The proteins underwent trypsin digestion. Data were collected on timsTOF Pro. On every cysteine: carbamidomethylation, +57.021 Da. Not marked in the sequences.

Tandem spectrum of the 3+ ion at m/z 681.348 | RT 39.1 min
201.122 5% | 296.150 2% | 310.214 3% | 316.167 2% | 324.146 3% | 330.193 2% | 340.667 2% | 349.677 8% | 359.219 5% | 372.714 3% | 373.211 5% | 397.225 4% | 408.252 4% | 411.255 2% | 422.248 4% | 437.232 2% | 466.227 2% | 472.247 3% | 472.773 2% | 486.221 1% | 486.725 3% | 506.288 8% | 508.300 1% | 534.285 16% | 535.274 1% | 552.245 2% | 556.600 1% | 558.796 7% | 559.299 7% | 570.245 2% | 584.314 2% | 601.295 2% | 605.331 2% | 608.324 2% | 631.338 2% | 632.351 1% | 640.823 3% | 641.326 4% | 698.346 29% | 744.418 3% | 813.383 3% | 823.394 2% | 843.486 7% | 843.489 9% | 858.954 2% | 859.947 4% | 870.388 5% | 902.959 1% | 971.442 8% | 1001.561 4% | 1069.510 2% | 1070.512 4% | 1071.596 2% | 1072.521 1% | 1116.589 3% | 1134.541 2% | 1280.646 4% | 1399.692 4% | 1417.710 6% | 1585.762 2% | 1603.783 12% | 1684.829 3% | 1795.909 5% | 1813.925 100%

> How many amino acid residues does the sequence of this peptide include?
18 residues in total.

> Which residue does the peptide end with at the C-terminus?
K, lysine.

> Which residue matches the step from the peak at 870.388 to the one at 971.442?
The peaks are 101.054 apart, matching threonine (T) with residue mass 101.048.

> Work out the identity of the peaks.
472.25 = y4; 601.30 = y5 +E; 698.35 = y6 +P; 349.68 = y6(2+); 813.38 = y7 +D; 870.39 = y8 +G; 971.44 = y9 +T; 486.22 = y9(2+); 1070.51 = y10 +V; 1280.65 = y12 +PL; 640.82 = y12(2+); 1417.71 = y13 +H; 1603.78 = y14 +W; 1813.93 = y16 +PL; 1071.60 = b9; 340.67 = y6-H2O(2+); 1399.69 = y13-H2O; 1585.76 = y14-H2O; 1795.91 = y16-H2O; 201.12 = a2; 296.15 = internal WH-CO; 310.21 = internal PLV; 324.15 = internal WH; 397.23 = internal PLW; 437.23 = internal LWH; 534.29 = internal PLWH; 552.25 = internal PESTH; 631.34 = internal PLWHP; 744.42 = internal PLWHPL; 641.33 = y12(2+)+i

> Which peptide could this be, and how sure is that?
DLPLWHPLVTGDPESTHK (99%)

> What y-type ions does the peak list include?
y4, y5, y6, y7, y8, y9, y10, y12, y13, y14 and y16.

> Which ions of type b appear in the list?
b9.

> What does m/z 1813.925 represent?
The ion observed at m/z 1813.925 is y16. It represents the last 16 residues (PLWHPLVTGDPESTHK), charge 1+.

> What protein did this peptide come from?
UPF0260 protein CCNA_03385 (CCNA_03385, B8H4M6), residues 102 to 119.